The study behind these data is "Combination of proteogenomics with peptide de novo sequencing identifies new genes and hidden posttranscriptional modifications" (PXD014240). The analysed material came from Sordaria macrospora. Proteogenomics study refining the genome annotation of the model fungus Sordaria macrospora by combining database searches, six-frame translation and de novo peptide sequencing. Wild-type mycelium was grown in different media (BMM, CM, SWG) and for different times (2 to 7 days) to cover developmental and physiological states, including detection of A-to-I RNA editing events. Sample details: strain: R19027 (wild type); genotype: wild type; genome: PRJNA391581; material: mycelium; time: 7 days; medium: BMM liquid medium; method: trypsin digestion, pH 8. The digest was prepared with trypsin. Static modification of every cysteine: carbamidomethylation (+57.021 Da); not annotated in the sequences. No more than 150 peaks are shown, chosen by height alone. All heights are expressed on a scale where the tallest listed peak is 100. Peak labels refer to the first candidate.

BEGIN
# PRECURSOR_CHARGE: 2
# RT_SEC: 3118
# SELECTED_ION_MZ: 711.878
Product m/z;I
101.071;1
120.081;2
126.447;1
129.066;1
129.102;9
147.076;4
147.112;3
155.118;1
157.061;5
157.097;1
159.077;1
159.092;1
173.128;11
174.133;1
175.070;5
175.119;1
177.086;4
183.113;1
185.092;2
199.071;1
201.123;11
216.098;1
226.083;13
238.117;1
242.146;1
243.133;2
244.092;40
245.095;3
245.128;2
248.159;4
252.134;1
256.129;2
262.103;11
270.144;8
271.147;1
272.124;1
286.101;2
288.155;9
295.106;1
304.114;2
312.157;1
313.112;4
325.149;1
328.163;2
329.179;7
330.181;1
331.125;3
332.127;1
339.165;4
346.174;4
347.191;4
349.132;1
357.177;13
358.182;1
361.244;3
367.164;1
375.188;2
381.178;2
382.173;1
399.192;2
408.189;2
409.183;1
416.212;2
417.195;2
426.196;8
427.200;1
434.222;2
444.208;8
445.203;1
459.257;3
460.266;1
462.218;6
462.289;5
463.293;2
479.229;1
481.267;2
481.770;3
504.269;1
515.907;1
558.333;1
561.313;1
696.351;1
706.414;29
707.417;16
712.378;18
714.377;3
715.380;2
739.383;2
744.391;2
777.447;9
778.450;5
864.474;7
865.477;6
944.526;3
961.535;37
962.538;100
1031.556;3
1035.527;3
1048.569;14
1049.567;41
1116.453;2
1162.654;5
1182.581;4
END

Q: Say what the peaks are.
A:
- 120.08: imm F
- 129.10: y1-H2O
- 147.08: a2
- 147.11: y1
- 157.06: b2-H2O
- 157.10: int. SP-CO
- 159.08: int. SA
- 173.13: int. SL-CO
- 174.13: int. SL-CO iso1
- 175.07: b2
- 183.11: int. SL-H2O
- 185.09: int. SP
- 201.12: int. SL
- 238.12: int. PSA-H2O
- 244.09: b3-H2O
- 245.10: b3-H2O iso1
- 245.13: int. PF
- 248.16: y2
- 256.13: int. PSA
- 262.10: b3
- 270.14: int. SSL-H2O
- 271.15: int. SSL-H2O iso1
- 272.12: int. SPS
- 288.16: int. SSL
- 328.16: int. PFT-H2O
- 346.17: int. PFT
- 347.19: a4
- 357.18: b4-H2O
- 358.18: b4-H2O iso1
- 361.24: y3
- 375.19: b4
- 434.22: a5
- 444.21: b5-H2O
- 459.26: int. PFTL
- 462.22: b5
- 462.29: y4
- 463.29: y4 iso1
- 481.27: y9++
- 706.41: y6
- 707.42: y6 iso1
- 777.45: y7
- 778.45: y7 iso1
- 864.47: y8
- 865.48: y8 iso1
- 961.54: y9
- 1031.56: y10-NH3
- 1048.57: y10

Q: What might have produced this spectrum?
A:
1) SSSLSPSAPFTLTK, probability 99%